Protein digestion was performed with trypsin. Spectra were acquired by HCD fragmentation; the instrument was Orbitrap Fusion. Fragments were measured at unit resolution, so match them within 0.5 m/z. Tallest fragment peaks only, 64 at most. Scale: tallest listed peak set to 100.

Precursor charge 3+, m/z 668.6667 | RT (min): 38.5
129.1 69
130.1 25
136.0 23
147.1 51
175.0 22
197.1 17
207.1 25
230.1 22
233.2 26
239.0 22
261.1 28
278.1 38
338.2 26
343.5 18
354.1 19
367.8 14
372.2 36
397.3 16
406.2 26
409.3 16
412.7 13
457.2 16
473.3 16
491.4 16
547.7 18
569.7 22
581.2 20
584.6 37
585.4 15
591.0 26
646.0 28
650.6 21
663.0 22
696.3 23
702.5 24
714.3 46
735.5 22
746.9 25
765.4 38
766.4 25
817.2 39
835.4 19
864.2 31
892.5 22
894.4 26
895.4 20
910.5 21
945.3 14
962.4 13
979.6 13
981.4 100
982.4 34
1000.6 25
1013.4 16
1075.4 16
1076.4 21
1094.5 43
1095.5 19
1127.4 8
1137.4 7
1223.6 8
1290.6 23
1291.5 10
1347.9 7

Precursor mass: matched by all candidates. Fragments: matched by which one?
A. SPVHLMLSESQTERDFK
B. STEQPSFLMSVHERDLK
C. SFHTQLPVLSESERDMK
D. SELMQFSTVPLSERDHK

The answer is C, SFHTQLPVLSESERDMK. b and y ions with a match: 4 for A, 2 for B, 20 for C and 6 for D.

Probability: 99%
Peak labels: 981.4 [y8], 129.1 [y1-H2O], 147.1 [y1], 714.3 [b6], 1094.5 [y9], 817.2 [y14²⁺], 278.1 [y2], 765.4 [y6], 372.2 [b3], 982.4 [y8 isotope], 864.2 [b15²⁺], 261.1 [y2-NH3], 646.0 [y11²⁺], 406.2 [b7²⁺], 894.4 [y7], 207.1 [a2], 702.5 [y12²⁺], 1290.6 [y11], 696.3 [b6-H2O], 892.5 [b8-H2O], 663.0 [p-H2O³⁺], 910.5 [b8], 1095.5 [y9 isotope], 354.1 [b3-H2O], 547.7 [y9²⁺], 197.1 [y3²⁺], 473.3 [b4], 491.4 [y8²⁺], 1291.5 [y11 isotope]